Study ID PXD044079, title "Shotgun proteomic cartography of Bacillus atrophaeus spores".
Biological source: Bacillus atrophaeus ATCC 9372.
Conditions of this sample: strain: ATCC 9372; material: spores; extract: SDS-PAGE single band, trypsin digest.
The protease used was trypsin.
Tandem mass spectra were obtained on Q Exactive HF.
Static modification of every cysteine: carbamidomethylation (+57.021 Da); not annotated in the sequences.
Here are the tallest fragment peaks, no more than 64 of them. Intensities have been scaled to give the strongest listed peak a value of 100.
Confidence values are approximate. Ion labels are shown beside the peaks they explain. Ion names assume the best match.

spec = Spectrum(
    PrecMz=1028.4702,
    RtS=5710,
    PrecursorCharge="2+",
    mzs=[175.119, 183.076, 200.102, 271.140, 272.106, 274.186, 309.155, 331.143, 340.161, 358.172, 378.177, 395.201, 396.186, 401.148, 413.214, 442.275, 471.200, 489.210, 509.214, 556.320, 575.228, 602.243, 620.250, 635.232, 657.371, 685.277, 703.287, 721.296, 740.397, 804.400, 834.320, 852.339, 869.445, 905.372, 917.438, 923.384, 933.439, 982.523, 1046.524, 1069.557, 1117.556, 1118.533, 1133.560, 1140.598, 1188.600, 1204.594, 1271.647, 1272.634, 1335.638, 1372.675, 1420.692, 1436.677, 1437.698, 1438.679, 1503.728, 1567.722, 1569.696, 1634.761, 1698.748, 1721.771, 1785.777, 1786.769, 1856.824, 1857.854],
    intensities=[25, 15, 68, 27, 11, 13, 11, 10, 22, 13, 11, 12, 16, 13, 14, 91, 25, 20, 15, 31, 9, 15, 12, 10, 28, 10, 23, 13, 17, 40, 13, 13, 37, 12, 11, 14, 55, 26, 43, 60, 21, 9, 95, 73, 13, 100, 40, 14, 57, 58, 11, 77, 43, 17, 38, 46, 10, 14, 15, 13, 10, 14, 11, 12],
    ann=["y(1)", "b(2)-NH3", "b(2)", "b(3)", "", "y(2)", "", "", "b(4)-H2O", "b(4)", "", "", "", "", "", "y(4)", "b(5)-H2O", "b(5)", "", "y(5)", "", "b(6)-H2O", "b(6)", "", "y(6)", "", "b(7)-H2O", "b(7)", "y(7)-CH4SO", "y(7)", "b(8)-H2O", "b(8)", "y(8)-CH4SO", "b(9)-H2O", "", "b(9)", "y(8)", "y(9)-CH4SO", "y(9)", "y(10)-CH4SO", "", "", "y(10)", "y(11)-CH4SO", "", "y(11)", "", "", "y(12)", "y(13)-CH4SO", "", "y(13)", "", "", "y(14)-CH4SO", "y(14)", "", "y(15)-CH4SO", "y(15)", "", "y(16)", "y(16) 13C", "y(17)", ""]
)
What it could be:
- AQASMMTMASLEM[+15.9949]TNPAVR (prob. 99%)
Mods: oxidation on M13; Mass error: +0.1 ppm; Explained intensity: 80%; Bond coverage: 16 of 18; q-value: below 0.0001; Source protein: Spore coat protein (BATR1942_02180, A0ABM5LUP9); Location: 107-125; Organism: Bacillus atrophaeus; Measured neutral mass: 2054.926 Da